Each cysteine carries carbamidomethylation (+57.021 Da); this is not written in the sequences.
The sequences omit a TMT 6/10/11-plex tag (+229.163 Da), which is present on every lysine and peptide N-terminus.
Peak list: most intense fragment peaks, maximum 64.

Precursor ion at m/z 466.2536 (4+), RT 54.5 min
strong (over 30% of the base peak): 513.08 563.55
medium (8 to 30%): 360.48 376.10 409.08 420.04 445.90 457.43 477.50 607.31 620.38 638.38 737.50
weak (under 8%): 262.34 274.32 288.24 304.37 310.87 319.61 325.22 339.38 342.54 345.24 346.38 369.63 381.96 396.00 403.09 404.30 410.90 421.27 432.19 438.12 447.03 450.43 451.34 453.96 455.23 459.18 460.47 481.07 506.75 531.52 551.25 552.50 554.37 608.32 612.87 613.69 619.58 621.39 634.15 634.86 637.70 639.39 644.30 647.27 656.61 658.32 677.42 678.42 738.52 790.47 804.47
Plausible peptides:
- SSFSVTAIRPHQM(ox)R, secure, 99%
Mods: oxidation on M13 | Calculated monoisotopic mass: 1860.9831 Da | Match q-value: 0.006 | Protein match: 60S ribosomal protein L6-B (PAPYR_9642, A0ABQ8UDH0) | Neutral mass: 1860.985 Da
Peaks accounted for:
376.10 y_9+++ or a_2
404.30 b_2
409.08 y_10+++
477.50 y_7++
513.08 y_8++
551.25 b_3
563.55 y_9++
612.87 y_10++
620.38 b_4-H2O
621.39 b_4-H2O M+1
638.38 b_4 or b_10++
656.61 y_11++
737.50 b_5
738.52 b_5 M+1

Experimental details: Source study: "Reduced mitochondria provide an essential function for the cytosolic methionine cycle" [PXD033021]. Species of origin: Paratrimastix pyriformis. Sample conditions: material: cells; tmt channels: differential centrifugation subcellular fractions (LOPIT). Digest: trypsin. Note that the data were acquired on Orbitrap Fusion with CID fragmentation. Fragment masses are of low resolution, good to about 0.5 m/z.